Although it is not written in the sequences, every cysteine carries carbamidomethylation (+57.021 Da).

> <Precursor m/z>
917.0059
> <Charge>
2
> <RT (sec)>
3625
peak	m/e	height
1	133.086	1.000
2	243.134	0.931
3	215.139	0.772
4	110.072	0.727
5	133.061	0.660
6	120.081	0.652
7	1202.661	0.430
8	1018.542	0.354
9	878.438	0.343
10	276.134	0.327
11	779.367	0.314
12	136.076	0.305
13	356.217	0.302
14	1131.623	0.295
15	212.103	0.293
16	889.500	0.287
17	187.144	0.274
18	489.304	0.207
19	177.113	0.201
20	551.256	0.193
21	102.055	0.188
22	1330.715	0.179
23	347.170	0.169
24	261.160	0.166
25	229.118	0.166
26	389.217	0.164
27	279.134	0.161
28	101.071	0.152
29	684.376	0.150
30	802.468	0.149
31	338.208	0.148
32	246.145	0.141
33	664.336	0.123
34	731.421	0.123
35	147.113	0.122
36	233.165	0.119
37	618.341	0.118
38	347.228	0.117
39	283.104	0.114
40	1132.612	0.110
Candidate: EIIFQAIESALEAATVK, probability 50% or ELIFQAIESALEAATVK, probability 50%
The sequence fits with Ile and with Leu.
Observed mass: 1831.997 Da
Matched peaks (top candidate):
* 101.071 = imm(Q)
* 102.055 = a1
* 120.081 = imm(F)
* 147.113 = y1
* 215.139 = a2
* 233.165 = internal IF-CO
* 243.134 = b2
* 261.160 = internal IF
* 276.134 = internal FQ
* 338.208 = b3-H2O
* 347.170 = internal FQA
* 347.228 = y3
* 356.217 = b3
* 389.217 = internal IFQ
* 489.304 = y5
* 618.341 = y6
* 684.376 = b6-H2O
* 731.421 = y7
* 802.468 = y8
* 889.500 = y9
* 1018.542 = y10
* 1131.623 = y11
* 1202.661 = y12
* 1330.715 = y13

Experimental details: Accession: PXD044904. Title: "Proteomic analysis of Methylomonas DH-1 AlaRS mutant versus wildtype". Sample origin: Methylomonas sp. Recorded for this sample: strain: DH-1; material: cells; medium: nitrate mineral salts medium with 20% methane. Protein cleavage by trypsin. Tandem mass spectra were obtained on Q Exactive Plus by means of HCD fragmentation.